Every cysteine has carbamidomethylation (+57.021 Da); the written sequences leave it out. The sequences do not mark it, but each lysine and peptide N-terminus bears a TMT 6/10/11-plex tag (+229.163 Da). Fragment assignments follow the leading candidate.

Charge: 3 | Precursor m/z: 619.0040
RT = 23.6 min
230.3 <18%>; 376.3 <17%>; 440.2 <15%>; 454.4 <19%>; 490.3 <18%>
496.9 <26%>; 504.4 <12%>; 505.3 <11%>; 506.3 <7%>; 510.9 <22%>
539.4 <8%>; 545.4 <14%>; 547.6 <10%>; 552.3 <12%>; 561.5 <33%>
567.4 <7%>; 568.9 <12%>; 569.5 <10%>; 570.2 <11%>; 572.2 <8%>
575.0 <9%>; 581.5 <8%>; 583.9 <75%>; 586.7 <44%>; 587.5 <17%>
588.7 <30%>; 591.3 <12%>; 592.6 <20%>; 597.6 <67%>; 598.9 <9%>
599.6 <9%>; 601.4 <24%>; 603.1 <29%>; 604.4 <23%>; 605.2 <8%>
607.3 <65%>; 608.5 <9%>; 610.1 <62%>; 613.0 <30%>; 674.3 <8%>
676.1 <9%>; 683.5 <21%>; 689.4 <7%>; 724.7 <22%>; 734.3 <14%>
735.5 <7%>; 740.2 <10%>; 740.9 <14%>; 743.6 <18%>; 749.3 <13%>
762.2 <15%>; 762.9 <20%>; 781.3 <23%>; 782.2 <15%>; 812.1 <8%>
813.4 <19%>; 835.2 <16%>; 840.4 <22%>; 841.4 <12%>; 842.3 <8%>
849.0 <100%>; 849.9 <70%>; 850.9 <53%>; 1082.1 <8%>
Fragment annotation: 376.3 is y1 +K, 490.3 is y2 +N, 734.3 is y4 +DE, 454.4 is b3^2 +KCC, 510.9 is b4^2 +L, 561.5 is b5^2 +T, 683.5 is b7^2 +DE, 601.4 is y3-H2O, 552.3 is b5-H2O^2, 610.1 is b6-H2O^2, 674.3 is b7-H2O^2, 613.0 is parent-H2O^3, 735.5 is y4 13C
Candidate: KCCLTDENK
Estimated probability: 0.95
PTMs: only the fixed ones
Molecular formula: C69[13C]12H138N17[15N]3O24S2
Calculated monoisotopic mass: 1853.9948 Da
Mass error: -2.5 ppm
Share of listed intensity explained: 21%
Bond coverage: 5 of 8
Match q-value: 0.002

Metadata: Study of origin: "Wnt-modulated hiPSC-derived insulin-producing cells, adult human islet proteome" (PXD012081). The sample derives from Homo sapiens. The sample: run type: fraction series; material: hiPSC-derived pancreatic endocrine cells and adult pancreatic islets (mixed in TMT pool); extract: basic pH reversed-phase peptide fraction. Digest: trypsin. The measurements used Orbitrap Fusion as the mass spectrometer and CID for fragmentation. Expect fragment mass errors of up to 0.5 m/z.